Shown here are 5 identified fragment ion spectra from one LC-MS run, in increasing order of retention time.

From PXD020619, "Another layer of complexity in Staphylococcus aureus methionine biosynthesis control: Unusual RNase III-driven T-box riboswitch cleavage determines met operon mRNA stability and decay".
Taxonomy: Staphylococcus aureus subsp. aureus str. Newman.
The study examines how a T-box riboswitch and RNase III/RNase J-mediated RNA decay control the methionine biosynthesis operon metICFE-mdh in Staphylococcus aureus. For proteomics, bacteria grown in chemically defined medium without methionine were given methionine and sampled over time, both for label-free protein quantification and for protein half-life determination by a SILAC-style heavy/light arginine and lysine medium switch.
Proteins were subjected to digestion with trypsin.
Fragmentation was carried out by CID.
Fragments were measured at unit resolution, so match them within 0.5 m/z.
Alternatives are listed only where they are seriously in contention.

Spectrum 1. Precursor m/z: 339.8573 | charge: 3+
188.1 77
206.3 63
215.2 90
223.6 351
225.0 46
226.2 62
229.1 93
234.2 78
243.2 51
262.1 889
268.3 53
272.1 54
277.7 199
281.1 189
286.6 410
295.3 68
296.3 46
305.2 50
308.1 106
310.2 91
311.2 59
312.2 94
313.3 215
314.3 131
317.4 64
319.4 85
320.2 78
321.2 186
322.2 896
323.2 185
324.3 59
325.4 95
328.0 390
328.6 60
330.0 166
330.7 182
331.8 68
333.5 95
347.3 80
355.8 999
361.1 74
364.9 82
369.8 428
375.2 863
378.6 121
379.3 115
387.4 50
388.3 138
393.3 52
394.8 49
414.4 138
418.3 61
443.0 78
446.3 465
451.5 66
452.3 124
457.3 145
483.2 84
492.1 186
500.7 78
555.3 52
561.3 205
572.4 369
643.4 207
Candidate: NKITDAIDK
How sure: 99%
Modified residues: none; Molecular formula: C43H76N12O16; Mass error: -0.2 ppm; Intensity explained: 54%; Bond coverage: 6 of 8; Protein match: UPF0337 protein SAV1625 (SAV1625, Q99TM4)
Annotation: {"y2+": 262.1, "y3+": 375.2, "y4+": 446.3, "y4++": 223.6, "y5+": 561.3, "y7++": 388.3, "y8++": 452.3, "b2+": 243.2, "b4+": 457.3, "b4++": 229.1, "b5+": 572.4, "b5++": 286.6, "b6+": 643.4, "b6++": 322.2, "b2-NH3+": 226.2, "b5-NH3+": 555.3, "b5-H2O++": 277.7, "b6-H2O++": 313.3, "b7-H2O++": 369.8}

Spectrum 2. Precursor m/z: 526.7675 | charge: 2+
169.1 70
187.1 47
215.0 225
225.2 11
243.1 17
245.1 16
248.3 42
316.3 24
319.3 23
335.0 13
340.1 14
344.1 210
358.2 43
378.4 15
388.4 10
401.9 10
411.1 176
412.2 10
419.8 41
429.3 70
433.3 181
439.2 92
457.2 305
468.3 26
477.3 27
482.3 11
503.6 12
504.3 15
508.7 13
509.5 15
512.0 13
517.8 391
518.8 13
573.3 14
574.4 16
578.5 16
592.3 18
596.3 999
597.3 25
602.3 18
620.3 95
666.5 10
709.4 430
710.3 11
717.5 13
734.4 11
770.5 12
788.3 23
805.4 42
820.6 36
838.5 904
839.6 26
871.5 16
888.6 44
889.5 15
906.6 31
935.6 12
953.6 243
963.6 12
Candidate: VDELYNATK
How sure: 99%
Modified residues: none; Molecular formula: C46H73N11O17; Mass error: +1.8 ppm; Intensity explained: 87%; Bond coverage: 8 of 8; Protein match: Superoxide dismutase [Mn/Fe] 1 (sodA, P0A0J1)
Annotation: {"y2+": 248.3, "y3+": 319.3, "y4+": 433.3, "y5+": 596.3, "y6+": 709.4, "y7+": 838.5, "y7++": 419.8, "y8+": 953.6, "y8++": 477.3, "b2+": 215.0, "b3+": 344.1, "b4+": 457.2, "b5+": 620.3, "b7+": 805.4, "b8+": 906.6, "y7-H2O+": 820.6, "y8-H2O++": 468.3, "b4-H2O+": 439.2, "b7-NH3+": 788.3, "b8-H2O+": 888.6, "a2+": 187.1, "a3+": 316.3, "a4+": 429.3, "prec-H2O++": 517.8, "y5+ isotope": 597.3, "y6+ isotope": 710.3, "y7+ isotope": 839.6}

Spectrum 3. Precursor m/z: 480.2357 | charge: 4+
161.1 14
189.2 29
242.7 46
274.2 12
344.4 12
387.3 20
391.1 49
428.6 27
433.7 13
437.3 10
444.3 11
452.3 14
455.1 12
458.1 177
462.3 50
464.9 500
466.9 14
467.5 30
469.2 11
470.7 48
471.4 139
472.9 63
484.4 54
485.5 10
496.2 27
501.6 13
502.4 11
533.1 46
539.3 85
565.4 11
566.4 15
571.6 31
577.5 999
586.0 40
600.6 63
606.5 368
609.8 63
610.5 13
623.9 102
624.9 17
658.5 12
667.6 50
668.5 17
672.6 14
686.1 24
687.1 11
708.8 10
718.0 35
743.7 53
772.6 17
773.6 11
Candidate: TSDEDAEWEKKDPLVR
How sure: 99%
Modified residues: none; Molecular formula: C82H128N22O31; Mass error: +1.1 ppm; Intensity explained: 51%; Bond coverage: 8 of 15; Protein match: Pyruvate dehydrogenase E1 component subunit alpha (pdhA, P60089)
Annotation: {"y3+": 387.3, "y4+": 484.4, "y4++": 242.7, "y9++": 586.0, "y9+++": 391.1, "y11++": 686.1, "y12++": 743.7, "y13+++": 539.3, "y14+++": 577.5, "y15+++": 606.5, "b2+": 189.2, "b12++": 718.0, "y4+ isotope": 485.5}

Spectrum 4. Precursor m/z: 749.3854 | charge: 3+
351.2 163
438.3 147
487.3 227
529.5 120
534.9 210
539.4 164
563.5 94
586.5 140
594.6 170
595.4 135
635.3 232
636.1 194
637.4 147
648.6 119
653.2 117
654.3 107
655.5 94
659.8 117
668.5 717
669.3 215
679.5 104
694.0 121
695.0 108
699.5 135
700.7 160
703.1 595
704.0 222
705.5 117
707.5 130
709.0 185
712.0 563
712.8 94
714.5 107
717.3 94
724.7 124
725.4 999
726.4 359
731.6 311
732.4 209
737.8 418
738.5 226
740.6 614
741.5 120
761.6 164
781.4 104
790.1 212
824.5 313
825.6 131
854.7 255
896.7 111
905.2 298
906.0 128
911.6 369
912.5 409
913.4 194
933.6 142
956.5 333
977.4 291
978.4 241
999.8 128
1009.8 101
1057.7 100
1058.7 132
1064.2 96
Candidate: IHHVTNPLGVGGINDATTISET
How sure: 90%
Modified residues: none; Molecular formula: C96H156N28O34; Mass error: +0.2 ppm; Intensity explained: 19%; Bond coverage: 10 of 21; Protein match: Siderophore biosynthesis IucC family protein (sbnF, A0A0H3K632)
Annotation: {"y21+++": 712.0, "b4+": 487.3, "b8+": 912.5, "b10++": 534.9, "b11++": 563.5, "b13++": 648.6, "b14++": 705.5, "b19++": 956.5, "b20++": 999.8, "b21++": 1064.2, "b7-H2O+": 781.4, "b8+ isotope": 913.4}

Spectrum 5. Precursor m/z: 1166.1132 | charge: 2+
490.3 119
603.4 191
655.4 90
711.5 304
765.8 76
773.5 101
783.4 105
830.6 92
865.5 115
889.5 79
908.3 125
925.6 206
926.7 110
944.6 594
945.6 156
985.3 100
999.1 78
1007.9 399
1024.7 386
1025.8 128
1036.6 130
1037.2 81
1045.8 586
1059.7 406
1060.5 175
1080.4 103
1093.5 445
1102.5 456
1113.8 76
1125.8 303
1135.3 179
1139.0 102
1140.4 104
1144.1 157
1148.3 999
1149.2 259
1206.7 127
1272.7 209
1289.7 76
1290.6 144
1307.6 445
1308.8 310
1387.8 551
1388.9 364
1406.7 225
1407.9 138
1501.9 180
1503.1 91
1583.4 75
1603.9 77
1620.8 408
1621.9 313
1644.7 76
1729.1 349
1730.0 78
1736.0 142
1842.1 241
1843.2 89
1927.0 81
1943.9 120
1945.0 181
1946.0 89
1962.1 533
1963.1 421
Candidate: KLKPEDTIVTFDNGGIIGDGNK
How sure: 99%
Modified residues: none; Molecular formula: C102H167N27O35; Mass error: +0.0 ppm; Intensity explained: 71%; Bond coverage: 14 of 21; Protein match: DAHP synthetase-chorismate mutase (NWMN_1630, A0A0H3K927)
Annotation: {"y5+": 490.3, "y6+": 603.4, "y8+": 773.5, "y9+": 830.6, "y10+": 944.6, "y11+": 1059.7, "y12+": 1206.7, "y13+": 1307.6, "y14+": 1406.7, "y16+": 1620.8, "y17+": 1736.0, "y19+": 1962.1, "y20++": 1045.8, "y21++": 1102.5, "b6+": 711.5, "b8+": 925.6, "b9+": 1024.7, "b10+": 1125.8, "b11+": 1272.7, "b12+": 1387.8, "b13+": 1501.9, "b16+": 1729.1, "b17+": 1842.1, "y13-H2O+": 1289.7, "y13-NH3+": 1290.6, "y16-NH3+": 1603.9, "y19-NH3+": 1945.0, "b8+ isotope": 926.7, "y10+ isotope": 945.6, "b9+ isotope": 1025.8, "y11+ isotope": 1060.5, "y13+ isotope": 1308.8, "b12+ isotope": 1388.9, "y14+ isotope": 1407.9, "b13+ isotope": 1503.1, "y16+ isotope": 1621.9, "b16+ isotope": 1730.0, "b17+ isotope": 1843.2, "y19-NH3+ isotope": 1946.0, "y19+ isotope": 1963.1}